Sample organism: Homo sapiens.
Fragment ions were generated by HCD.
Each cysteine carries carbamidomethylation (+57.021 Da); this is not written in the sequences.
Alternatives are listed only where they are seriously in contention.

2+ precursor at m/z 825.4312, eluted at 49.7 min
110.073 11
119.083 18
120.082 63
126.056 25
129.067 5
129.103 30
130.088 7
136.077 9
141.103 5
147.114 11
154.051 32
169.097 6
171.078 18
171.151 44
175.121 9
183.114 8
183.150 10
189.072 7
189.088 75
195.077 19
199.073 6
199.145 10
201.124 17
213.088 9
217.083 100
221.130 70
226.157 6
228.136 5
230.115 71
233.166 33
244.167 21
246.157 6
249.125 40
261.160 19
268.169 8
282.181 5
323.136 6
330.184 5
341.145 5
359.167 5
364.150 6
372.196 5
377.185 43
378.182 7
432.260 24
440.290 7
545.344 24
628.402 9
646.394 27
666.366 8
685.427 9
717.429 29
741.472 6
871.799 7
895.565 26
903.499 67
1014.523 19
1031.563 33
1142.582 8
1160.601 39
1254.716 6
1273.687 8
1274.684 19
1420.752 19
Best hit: TQFLEQGEATLSVAR
Conf.: confident, 99%
Other contenders: none close
Mods: none; Cleavages seen: 11 of 14; Observed mass: 1648.848 Da; Order not fixed by the main ion series: T1-Q2, G7-E8, S12-V13
Fragment ions:
120.082,immonium F
175.121,y1
213.088,b2-NH3
230.115,b2
246.157,y2
377.185,b3
432.260,y4
545.344,y5
646.394,y6
717.429,y7
903.499,y9
1014.523,y10-NH3
1031.563,y10
1142.582,y11-H2O
1160.601,y11
1273.687,y12
1420.752,y13